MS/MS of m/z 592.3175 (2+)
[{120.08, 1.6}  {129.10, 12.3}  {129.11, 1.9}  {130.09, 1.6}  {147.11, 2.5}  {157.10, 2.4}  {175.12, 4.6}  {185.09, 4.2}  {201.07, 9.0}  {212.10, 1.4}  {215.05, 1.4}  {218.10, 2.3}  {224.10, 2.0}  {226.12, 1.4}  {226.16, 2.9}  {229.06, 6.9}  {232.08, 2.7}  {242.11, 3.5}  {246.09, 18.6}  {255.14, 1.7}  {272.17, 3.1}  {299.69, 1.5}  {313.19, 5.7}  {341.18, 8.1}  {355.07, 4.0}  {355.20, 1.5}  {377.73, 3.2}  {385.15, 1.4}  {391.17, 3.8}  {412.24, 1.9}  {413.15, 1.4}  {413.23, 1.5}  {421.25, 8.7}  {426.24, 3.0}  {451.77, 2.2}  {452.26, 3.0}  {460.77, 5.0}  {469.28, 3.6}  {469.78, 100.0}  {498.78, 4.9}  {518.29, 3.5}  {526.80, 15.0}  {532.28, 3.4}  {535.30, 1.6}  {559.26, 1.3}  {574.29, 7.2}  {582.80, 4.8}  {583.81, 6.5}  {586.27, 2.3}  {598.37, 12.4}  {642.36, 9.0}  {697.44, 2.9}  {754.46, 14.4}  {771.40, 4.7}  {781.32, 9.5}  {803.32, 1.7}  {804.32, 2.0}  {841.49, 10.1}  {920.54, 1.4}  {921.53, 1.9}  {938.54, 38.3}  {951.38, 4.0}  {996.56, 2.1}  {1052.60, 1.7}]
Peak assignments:
mz,ion
129.10,GV-CO internal
157.10,GV internal
175.12,y1
185.09,PS internal
212.10,NP internal
218.10,a2
224.10,PSG-H2O internal
226.16,KP internal
229.06,b2-NH3
242.11,PSG internal
246.09,b2
255.14,y2-NH3
272.17,y2
299.69,y5 2+
341.18,PSGV internal
377.73,y7 2+
412.24,y8-H2O 2+
413.15,b4-NH3
421.25,y8 2+
452.26,y4-H2O
460.77,y9-H2O 2+
469.28,PSGVK internal
469.78,y9 2+
518.29,y10-NH3 2+
526.80,y10 2+
583.81,parent-NH3 2+
586.27,b6
598.37,y5
697.44,y6
754.46,y7
841.49,y8
920.54,y9-H2O
938.54,y9
Top candidate: MNPSGVKPTPR 0.99
Calculated monoisotopic mass: 1182.6179 Da
Mass error: +2.1 ppm
Cleavages seen: 8 of 10
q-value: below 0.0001
Protein: Kelch domain-containing protein 4 (KLHDC4, Q8TBB5)
Protein positions: 286-296
Taxon: Homo sapiens

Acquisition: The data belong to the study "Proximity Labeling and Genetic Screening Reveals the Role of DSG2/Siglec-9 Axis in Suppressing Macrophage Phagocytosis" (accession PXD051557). Sampled organism(s): Homo sapiens. Recorded for this sample: strain: A375 melanoma cell line; material: cells; extract: streptavidin enrichment of biotinylated proteins. Enzymatic digestion was performed using trypsin. Which instrument and fragmentation? Q Exactive and HCD.